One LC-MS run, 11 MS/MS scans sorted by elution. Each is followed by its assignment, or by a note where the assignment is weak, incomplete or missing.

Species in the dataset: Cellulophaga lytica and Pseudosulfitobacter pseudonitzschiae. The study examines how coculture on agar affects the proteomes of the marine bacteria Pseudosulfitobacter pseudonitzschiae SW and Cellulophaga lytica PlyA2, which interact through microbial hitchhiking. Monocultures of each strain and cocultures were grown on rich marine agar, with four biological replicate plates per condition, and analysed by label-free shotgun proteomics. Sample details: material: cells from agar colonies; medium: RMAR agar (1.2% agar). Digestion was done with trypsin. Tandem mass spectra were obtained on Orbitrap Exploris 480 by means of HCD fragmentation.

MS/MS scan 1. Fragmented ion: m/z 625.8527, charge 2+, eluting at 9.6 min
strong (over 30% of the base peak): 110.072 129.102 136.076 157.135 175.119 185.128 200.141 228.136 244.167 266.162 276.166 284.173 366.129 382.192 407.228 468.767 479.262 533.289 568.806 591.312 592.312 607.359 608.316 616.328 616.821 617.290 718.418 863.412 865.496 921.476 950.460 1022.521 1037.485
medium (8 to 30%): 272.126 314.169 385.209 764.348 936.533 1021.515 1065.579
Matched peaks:
175.119  y1
276.166  y2
718.418  y6
865.496  y7
936.533  y8
468.767  y8(2+)
1065.579  y9
533.289  y9(2+)
568.806  y10(2+)
185.128  b2
314.169  b3
385.209  b4
479.262  b9-NH3(2+)
157.135  a2
272.126  internal AEA
Sequence: LAEAFGKKETR at M+1 - 0.99
Modified residues: none
Neutral mass: 1249.691 Da (M+1 peak)
Stretches of unproven order: G6-E9

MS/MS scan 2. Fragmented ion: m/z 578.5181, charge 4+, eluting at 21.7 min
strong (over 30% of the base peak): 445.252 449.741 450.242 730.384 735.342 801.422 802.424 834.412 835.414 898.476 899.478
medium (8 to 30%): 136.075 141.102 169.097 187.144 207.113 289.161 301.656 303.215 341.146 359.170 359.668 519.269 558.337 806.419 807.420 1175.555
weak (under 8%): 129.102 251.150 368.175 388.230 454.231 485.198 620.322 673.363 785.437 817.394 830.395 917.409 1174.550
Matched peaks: none made
Sequence: no reliable match
Neutral mass: 2310.043 Da

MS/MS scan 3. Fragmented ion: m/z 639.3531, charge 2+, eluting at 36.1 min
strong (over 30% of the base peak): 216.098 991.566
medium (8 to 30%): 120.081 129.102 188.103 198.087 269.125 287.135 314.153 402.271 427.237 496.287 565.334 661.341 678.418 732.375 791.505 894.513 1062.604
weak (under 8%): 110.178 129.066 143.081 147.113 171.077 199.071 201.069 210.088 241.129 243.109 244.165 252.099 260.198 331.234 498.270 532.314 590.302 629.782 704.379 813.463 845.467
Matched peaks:
147.113  y1
260.198  y2
331.234  y3
402.271  y4
565.334  y5
678.418  y6
791.505  y7
894.513  y8
991.566  y9
496.287  y9(2+)
1062.604  y10
216.098  b2
287.135  b3
129.102  y1-H2O
198.087  b2-H2O
199.071  b2-NH3
269.125  b3-H2O
188.103  a2
143.081  internal AA
201.069  internal PC
314.153  internal PCI
427.237  internal PCIL
590.302  internal PCILY
661.341  internal PCILYA
Sequence: NTAPCILYAALK - 0.90
Neutral mass: 1276.692 Da

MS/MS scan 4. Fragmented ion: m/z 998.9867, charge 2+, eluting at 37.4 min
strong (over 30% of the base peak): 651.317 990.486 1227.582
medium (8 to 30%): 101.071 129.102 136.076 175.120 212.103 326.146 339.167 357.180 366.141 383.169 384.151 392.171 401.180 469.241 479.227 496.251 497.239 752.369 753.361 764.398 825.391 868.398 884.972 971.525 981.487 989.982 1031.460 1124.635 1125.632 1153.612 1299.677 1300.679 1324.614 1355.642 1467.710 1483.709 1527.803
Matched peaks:
175.120  y1
392.171  y3
868.398  y7
1031.460  y8
1227.582  y10
1355.642  y11
1483.709  y12
401.180  b4
383.169  b4-H2O
384.151  b4-NH3
496.251  b5-H2O
497.239  b5-NH3
752.369  b7-H2O
753.361  b7-NH3
101.071  a1
989.982  precursor-H2O(2+)
136.076  imm(Y)
990.486  precursor-H2O(2+) isotope
Sequence: QGNTIQQPVYSFLECNR - 0.90
Neutral mass: 1995.959 Da

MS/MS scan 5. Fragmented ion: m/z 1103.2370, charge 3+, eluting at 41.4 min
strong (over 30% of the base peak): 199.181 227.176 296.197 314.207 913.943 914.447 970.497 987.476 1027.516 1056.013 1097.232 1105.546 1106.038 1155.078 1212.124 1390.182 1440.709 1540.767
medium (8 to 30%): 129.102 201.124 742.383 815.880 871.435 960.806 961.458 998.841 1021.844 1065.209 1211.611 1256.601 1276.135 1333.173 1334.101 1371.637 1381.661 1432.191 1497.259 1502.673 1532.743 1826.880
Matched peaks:
742.383  y6
871.435  y7
970.497  y8
1256.601  y11
1371.637  y12
1502.673  y13
815.880  y14(2+)
1826.880  y16
913.943  y16(2+)
987.476  y17(2+)
1056.013  y18(2+)
1105.546  y19(2+)
1155.078  y20(2+)
1211.611  y21(2+)
1276.135  y22(2+)
1333.173  y23(2+)
1390.182  y24(2+)
1440.709  y25(2+)
1497.259  y26(2+)
1540.767  y27(2+)
1027.516  y27(3+)
1065.209  y28(3+)
227.176  b2
314.207  b3
1381.661  y24-NH3(2+)
1432.191  y25-NH3(2+)
296.197  b3-H2O
199.181  a2
1097.232  precursor-NH3(3+)
201.124  internal LS
914.447  y16(2+) isotope
1106.038  y19(2+) isotope
Sequence: ILSITNNELVVHFPVKMDNGDVEVFTGYR at M+1 - 0.99
Modified residues: none
Neutral mass: 3306.689 Da (M+1 peak)
Stretches of unproven order: P14-V15, N19-D21, V24-R29

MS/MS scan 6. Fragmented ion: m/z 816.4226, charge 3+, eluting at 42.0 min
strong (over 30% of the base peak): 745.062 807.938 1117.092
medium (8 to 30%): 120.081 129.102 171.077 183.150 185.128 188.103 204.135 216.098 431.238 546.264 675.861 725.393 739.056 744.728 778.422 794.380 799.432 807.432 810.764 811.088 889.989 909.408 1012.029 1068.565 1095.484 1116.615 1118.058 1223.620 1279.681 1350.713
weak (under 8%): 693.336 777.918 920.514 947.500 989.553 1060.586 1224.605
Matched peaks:
431.238  y5
546.264  y6
693.336  y7
794.380  y8
909.408  y9
1095.484  y10
744.728  y20(3+)
216.098  b2
188.103  a2
120.081  imm(F)
Sequence: NTPIEDLKTLVKWDTFN(deam)GAAGR - 0.90
Modified residues: deamidation on N17
Precursor mass error: -1.3 ppm
Neutral mass: 2446.246 Da
Stretches of unproven order: N1-T2, P3-K12, G18-R22

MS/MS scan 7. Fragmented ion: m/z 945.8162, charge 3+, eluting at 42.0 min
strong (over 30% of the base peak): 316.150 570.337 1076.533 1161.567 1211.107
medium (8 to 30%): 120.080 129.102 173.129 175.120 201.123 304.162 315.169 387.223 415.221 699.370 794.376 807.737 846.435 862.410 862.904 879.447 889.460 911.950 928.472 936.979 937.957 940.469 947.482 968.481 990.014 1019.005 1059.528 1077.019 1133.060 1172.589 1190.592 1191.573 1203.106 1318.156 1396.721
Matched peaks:
175.120  y1
570.337  y5
699.370  y6
846.435  y7
947.482  y8
1076.533  y9
1190.592  y10
1318.156  y23(2+)
201.123  b2
315.169  b3
415.221  y7-NH3(2+)
1059.528  y9-NH3
1172.589  y10-H2O
1203.106  y21-NH3(2+)
173.129  a2
316.150  internal DIS
120.080  imm(F)
Sequence: SLNVSNLVNKDISNFNETFEPNALR - 0.90
Modified residues: none
Precursor mass error: +2.4 ppm
Neutral mass: 2834.427 Da
Termini: one end was not made by the enzyme
Stretches of unproven order: S1-L2, V4-F15, P21-L24

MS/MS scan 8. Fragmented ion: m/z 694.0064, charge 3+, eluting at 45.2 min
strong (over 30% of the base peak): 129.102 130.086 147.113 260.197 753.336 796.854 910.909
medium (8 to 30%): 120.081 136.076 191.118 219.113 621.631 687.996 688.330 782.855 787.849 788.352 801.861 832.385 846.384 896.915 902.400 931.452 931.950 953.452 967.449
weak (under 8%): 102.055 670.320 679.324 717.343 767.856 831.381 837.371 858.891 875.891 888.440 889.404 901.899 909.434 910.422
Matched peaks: none made
Sequence: none found
Neutral mass: 2078.997 Da

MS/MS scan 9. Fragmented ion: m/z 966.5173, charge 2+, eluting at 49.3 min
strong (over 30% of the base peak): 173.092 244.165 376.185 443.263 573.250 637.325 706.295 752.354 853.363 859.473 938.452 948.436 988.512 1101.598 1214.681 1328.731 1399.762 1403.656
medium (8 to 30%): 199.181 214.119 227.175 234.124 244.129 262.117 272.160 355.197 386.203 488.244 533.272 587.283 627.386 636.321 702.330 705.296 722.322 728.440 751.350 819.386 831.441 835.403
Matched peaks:
244.165  y2
443.263  y4
627.386  y6
728.440  y7
859.473  y8
988.512  y9
1101.598  y10
1214.681  y11
1328.731  y12
1399.762  y13
173.092  b2
272.160  b3
386.203  b4
533.272  b5
831.441  b8
355.197  y3-NH3
587.283  b6-NH3
199.181  internal LL-CO
214.119  internal VN
227.175  internal LL
234.124  internal NF-CO
262.117  internal NF
Sequence: TAVNFANLLEMTAIAQPK - 0.99
Modified residues: none
Precursor mass error: +0.7 ppm
Neutral mass: 1931.020 Da
Termini: one end was not made by the enzyme
Stretches of unproven order: T1-A2, A13-I14, A15-Q16, P17-K18

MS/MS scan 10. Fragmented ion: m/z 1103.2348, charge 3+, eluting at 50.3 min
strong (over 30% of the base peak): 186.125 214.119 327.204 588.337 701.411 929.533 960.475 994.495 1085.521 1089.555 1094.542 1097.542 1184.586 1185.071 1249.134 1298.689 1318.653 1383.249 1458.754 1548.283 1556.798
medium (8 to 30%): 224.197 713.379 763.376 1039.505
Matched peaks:
588.337  y6
701.411  y7
929.533  y9
1556.798  y14
1184.586  y21(2+)
214.119  b2
327.204  b3
713.379  b7
763.376  b14(2+)
994.495  b18(2+)
186.125  a2
1097.542  precursor-NH3(3+)
Sequence: NVLESGLVKPEDEDLIVDYIDIDLPGSLSK with a sodium ion in place of a proton (+21.982 Da); the site is not settled - 0.40
Neutral mass: 3306.683 Da

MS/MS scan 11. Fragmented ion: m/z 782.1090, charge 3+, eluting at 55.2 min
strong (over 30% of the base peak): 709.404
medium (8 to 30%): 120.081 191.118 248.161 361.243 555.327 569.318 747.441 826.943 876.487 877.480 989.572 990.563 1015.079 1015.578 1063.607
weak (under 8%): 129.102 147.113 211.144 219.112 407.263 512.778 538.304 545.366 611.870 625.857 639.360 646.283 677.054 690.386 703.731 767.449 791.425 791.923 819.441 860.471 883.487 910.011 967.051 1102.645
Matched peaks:
147.113  y1
248.161  y2
361.243  y3
545.366  y5
747.441  y7
876.487  y8
989.572  y9
1102.645  y10
860.471  y15(2+)
910.011  y16(2+)
1015.079  y18(2+)
677.054  y18(3+)
1063.607  y19(2+)
709.404  y19(3+)
219.112  b2
129.102  y1-H2O
191.118  a2
407.263  internal PPLV
538.304  internal PPLVM
120.081  imm(F)
1015.578  y18(2+) isotope
Sequence: FAPPLVMTKEQLLECVAIITK - 0.90
Neutral mass: 2343.305 Da